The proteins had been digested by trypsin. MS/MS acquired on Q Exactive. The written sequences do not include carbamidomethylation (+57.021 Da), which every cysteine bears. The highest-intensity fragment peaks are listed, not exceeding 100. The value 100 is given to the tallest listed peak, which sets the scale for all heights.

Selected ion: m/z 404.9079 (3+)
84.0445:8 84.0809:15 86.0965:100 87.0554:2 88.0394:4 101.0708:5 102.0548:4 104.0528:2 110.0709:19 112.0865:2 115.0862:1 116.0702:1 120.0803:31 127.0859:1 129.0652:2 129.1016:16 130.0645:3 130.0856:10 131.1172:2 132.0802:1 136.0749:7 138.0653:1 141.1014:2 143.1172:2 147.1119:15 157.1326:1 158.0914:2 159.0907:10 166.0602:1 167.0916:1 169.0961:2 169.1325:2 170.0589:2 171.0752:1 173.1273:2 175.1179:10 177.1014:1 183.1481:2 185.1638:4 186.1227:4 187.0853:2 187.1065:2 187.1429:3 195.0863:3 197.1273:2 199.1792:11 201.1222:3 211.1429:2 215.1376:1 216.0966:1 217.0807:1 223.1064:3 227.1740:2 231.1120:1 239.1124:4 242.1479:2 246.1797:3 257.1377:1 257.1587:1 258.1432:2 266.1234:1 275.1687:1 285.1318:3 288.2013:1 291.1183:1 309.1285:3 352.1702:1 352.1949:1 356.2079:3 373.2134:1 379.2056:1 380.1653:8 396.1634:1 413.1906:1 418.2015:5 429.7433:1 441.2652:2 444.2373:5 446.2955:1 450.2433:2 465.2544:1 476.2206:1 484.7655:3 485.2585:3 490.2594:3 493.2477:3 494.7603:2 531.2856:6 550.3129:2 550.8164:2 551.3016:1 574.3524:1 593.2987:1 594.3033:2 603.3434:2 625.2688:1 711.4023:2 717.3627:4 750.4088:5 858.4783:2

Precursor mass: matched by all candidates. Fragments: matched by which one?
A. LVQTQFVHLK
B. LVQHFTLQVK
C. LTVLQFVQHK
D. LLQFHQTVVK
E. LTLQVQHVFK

Option: D; peptide: LLQFHQTVVK.

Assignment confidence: 0.99
Peaks accounted for: imm. L/I (86.0965) | imm. F (120.0803) | imm. H (110.0709) | y1-H2O (129.1016) | imm. K-NH3 (84.0809) | y1 (147.1119) | a2 (199.1792) | y1-NH3 (130.0856) | imm. Q-NH3 (84.0445) | imm. Q (101.0708) | y8-NH3(2+) (485.2585) | int TV (201.1222) | y2 (246.1797) | y6(2+) (356.2079) | y8-H2O(2+) (484.7655) | int FH (285.1318) | b2 (227.1740) | y3(2+) (173.1273) | int LQ (242.1479) | y9(2+) iso1 (550.8164) | y7 (858.4783) | y9(2+) (550.3129) | int FH-CO (257.1377) | y5 (574.3524) | y7(2+) (429.7433) | int QFH (413.1906) | y4-NH3(2+) (215.1376) | y4 (446.2955) | int HQ (266.1234)
Looks chimeric with: HGNALWLNER, 3+, precursor 403.88. Ions: y1 (175.1179) | b2 (195.0863) | b3 (309.1285) | b4 (380.1653) | y3 (418.2015) | b5 (493.2477) | y4 (531.2856) | y5 (717.3627)